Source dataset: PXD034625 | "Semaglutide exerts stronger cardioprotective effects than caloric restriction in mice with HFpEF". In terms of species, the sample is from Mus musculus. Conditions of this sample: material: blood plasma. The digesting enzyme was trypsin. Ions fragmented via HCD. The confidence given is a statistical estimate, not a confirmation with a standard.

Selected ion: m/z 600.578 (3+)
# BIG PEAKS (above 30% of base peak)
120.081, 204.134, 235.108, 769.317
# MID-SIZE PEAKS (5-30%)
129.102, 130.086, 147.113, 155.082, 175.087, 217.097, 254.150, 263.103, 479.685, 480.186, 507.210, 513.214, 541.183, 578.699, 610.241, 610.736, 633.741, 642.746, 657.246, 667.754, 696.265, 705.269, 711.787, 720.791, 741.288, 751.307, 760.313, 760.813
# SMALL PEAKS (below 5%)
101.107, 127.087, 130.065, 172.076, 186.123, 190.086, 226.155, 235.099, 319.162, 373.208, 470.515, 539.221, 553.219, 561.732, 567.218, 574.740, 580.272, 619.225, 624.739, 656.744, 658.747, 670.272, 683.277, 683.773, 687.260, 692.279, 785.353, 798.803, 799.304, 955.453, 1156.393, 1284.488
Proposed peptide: DFPGVPYSGFDFNDGK with a calcium ion in place of two protons (+37.947 Da) (unlocalised) (probable)
Protein match: Alpha-amylase 1 (Amy1, P00687)
Residues: 140-155
Species: Mus musculus
Labelled peaks:
- K immonium, 101.11
- F immonium, 120.08
- int(PG-CO), 127.09
- y1-H2O+, 129.10
- y1-NH3+, 130.09
- y1+, 147.11
- int(PG), 155.08
- y2-H2O+, 186.12
- y2+, 204.13
- a2+, 235.11
- int(PGV), 254.15
- b2+, 263.10
- y3+, 319.16
- y14+++, 513.21
- y5+, 580.27
- y11-H2O++, 633.74
- y11++, 642.75
- y12-H2O++, 683.28
- y12-NH3++, 683.77
- y12++, 692.28
- y13-H2O++, 711.79
- y13++, 720.79
- y14-H2O++, 760.31
- y14-H2O++ 13C, 760.81
- y14++, 769.32
- y11+, 1284.49